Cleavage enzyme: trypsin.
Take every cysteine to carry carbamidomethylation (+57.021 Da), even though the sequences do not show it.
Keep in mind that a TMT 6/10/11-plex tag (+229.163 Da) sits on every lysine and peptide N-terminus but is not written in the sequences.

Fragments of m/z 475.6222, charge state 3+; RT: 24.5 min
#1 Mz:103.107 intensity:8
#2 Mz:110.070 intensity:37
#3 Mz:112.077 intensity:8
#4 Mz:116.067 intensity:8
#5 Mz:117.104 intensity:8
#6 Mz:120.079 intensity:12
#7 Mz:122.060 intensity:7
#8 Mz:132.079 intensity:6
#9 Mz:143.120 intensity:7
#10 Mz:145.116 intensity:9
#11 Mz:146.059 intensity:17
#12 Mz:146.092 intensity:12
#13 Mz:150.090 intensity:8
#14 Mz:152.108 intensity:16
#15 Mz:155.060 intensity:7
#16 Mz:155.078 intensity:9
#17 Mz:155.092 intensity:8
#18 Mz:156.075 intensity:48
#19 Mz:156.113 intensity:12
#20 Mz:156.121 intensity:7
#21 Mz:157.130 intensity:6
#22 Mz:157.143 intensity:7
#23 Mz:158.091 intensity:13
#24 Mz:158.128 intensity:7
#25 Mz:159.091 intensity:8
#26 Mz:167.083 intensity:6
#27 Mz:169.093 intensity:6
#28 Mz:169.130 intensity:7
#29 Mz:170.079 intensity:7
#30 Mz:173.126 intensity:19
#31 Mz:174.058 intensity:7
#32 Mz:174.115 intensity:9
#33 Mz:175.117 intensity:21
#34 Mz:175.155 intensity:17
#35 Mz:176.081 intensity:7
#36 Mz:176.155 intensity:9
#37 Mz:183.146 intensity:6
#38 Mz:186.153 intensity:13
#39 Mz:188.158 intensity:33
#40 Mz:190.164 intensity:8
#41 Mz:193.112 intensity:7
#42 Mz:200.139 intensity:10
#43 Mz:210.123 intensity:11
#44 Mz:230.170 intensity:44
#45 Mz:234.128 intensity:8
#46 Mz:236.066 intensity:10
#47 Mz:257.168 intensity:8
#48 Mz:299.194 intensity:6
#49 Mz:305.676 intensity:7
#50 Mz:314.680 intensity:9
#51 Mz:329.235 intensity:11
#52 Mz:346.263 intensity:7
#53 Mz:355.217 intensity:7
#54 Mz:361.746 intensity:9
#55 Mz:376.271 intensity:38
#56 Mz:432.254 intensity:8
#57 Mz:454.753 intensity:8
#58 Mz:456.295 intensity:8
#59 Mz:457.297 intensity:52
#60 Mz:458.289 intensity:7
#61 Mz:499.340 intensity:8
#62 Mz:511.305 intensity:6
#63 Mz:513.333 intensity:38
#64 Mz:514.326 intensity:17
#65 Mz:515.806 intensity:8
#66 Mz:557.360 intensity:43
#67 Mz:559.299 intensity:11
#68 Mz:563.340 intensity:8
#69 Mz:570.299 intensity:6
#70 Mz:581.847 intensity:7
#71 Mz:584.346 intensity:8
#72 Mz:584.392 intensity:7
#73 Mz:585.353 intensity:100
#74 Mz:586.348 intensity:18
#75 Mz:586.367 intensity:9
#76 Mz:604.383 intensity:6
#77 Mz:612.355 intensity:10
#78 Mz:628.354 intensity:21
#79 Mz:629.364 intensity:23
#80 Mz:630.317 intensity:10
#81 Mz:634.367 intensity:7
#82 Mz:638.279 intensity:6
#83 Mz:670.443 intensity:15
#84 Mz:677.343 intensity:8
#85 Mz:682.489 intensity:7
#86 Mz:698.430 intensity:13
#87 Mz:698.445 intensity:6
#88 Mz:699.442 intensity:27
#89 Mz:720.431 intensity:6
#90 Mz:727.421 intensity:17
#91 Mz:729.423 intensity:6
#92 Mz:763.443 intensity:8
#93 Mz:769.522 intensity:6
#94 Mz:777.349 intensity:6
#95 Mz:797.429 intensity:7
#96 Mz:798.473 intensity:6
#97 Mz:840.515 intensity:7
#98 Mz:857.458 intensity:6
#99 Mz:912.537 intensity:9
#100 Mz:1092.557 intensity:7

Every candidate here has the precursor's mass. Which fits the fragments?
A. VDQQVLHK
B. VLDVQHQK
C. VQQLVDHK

Option C. Matched b and y ion counts: 5 for A, 3 for B and 12 for C.

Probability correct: 99%
Fragment ions: y1 (376.271) | y2 (513.333) | y2(2+) (257.168) | y3 (628.354) | y3(2+) (314.680) | y4 (727.421) | y5 (840.515) | b1 (329.235) | b2 (457.297) | b3 (585.353) | b4 (698.445) | b6 (912.537) | y3-18(2+) (305.676) | y4-18(2+) (355.217) | a3 (557.360) | a4 (670.443) | imm H (110.070) | intact tag (230.170)